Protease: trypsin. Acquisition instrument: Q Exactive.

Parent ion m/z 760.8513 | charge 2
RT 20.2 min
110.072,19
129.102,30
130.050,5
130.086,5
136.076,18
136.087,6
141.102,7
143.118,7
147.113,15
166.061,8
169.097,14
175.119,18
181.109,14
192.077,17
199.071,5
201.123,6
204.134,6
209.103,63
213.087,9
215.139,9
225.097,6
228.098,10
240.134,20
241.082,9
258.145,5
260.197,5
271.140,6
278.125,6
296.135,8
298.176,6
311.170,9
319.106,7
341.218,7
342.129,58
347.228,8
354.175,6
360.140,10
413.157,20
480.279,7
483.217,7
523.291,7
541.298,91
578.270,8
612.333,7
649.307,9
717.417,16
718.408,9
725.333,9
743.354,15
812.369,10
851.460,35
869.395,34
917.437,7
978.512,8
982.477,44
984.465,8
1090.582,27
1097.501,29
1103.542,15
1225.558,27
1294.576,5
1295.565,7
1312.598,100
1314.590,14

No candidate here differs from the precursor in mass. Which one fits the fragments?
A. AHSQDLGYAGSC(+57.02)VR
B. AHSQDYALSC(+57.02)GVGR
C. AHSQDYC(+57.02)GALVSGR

Choose A, AHSQDLGYAGSC(+57.02)VR.

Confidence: near certain
Peak annotations: 175.119 (y1); 578.270 (y5); 649.307 (y6); 812.369 (y7); 869.395 (y8); 982.477 (y9); 1097.501 (y10); 1225.558 (y11); 1312.598 (y12); 725.333 (y13(2+)); 209.103 (b2); 296.135 (b3); 1294.576 (y12-18); 1295.565 (y12-17); 278.125 (b3-18); 181.109 (a2); 225.097 (int HS); 110.072 (imm. H); 136.076 (imm. Y)